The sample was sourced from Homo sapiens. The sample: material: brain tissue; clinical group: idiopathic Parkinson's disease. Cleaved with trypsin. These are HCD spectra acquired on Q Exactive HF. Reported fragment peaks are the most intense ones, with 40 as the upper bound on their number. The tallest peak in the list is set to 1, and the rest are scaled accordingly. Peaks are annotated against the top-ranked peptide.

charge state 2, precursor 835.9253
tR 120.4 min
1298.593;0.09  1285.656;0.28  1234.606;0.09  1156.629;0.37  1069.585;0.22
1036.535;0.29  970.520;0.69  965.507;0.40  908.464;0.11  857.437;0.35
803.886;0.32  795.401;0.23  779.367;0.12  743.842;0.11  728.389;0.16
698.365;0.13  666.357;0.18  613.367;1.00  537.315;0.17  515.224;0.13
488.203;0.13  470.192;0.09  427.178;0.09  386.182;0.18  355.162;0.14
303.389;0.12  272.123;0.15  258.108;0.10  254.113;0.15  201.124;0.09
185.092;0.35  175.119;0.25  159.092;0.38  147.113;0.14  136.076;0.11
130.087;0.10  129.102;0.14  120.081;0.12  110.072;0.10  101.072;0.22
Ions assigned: y5+ (613.367), y8+ (970.520), immonium W (159.092), y10+ (1156.629), y7+ (857.437), y11+ (1285.656), y1+ (175.119), immonium Q (101.072), y9+ (1069.585), b3+ (386.182), y6+ (728.389), b4+ (515.224), y12-H2O++ (698.365), int. QE (258.108)
Rank 1: WAQESVIEDPELVR
Conf.: near certain, 99%
Runners-up: none
Calculated monoisotopic mass: 1669.8312 Da
Bonds covered: 8 of 13
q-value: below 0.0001
Organism: Homo sapiens
Precursor neutral mass: 1669.836 Da